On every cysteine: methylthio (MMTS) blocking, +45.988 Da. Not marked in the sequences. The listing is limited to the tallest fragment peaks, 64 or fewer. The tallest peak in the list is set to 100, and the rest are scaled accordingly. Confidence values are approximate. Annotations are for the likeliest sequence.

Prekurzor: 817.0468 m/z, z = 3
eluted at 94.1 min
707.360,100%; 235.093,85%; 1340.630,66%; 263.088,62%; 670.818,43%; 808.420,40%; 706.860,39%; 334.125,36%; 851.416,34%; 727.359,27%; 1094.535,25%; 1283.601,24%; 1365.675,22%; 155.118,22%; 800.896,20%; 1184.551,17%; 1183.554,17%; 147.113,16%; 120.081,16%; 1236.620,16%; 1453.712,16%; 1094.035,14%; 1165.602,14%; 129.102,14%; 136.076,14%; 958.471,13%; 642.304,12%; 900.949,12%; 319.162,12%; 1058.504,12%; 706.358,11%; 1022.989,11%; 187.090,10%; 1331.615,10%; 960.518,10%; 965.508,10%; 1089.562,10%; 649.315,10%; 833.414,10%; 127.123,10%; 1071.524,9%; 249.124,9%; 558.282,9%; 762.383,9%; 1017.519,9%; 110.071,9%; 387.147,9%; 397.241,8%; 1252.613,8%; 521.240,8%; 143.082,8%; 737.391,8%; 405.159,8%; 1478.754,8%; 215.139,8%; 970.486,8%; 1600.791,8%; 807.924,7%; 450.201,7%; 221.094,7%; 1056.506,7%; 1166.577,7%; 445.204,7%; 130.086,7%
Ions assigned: y1+ +K (147.113) | y3+ +GD (319.162) | y4+ +M (450.201) | y5+ +A (521.240) | y7+ +IQ (762.383) | y8+ +A (833.414) | y9+ +H (970.486) | y10+ +T (1071.524) | y12+ +PD (1283.601) | y12++ (642.304) | y13+ +G (1340.630) | y13++ (670.818) | y14+ +I (1453.712) | y14++ (727.359) | y15+ +F (1600.791) | y15++ (800.896) | y16++ +T (851.416) | y17++ +V (900.949) | y18++ +D (958.471) | y19++ +E (1022.989) | y20++ +A (1058.504) | y21++ +A (1094.035) | b2+ +CL (263.088) | b3+ +A (334.125) | b4+ +A (405.159) | y1-H2O+ (129.102) | y1-NH3+ (130.086) | b4-H2O+ (387.147) | a2+ (235.093) | int. AA (143.082) | int. TF (249.124) | immonium H (110.071) | immonium F (120.081) | y21++ M+1 (1094.535)
Peptide call: CLAAEDVTFIGPDTHAIQAMGDK (99%)
Modifications: only the fixed ones; Calculated monoisotopic mass: 2448.1124 Da; Precursor error: +2.5 ppm; Backbone bonds with an ion: 18 of 22; Precursor neutral mass: 2448.119 Da; Order taken from the database: C1-L2, P12-D13, I17-Q18, G21-D22

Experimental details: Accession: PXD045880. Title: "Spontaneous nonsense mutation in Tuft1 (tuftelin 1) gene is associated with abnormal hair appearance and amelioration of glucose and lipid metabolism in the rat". The sample material stems from Rattus norvegicus. Liver powder solubilised in 1% SDS, reduced with TCEP, alkylated with MMTS, SP4 cleanup, Lys-C/trypsin digestion, C18 desalting; 50 cm C18 nanoLC, 120 min gradient, Orbitrap Exploris 480 DDA with FAIMS (-40/-60 V). Experimental condition: strain: BXH6 recombinant inbred; material: liver; genotype: wild type. Cleavage enzyme: trypsin. Mass spectrometer Orbitrap Exploris 480, fragmentation HCD.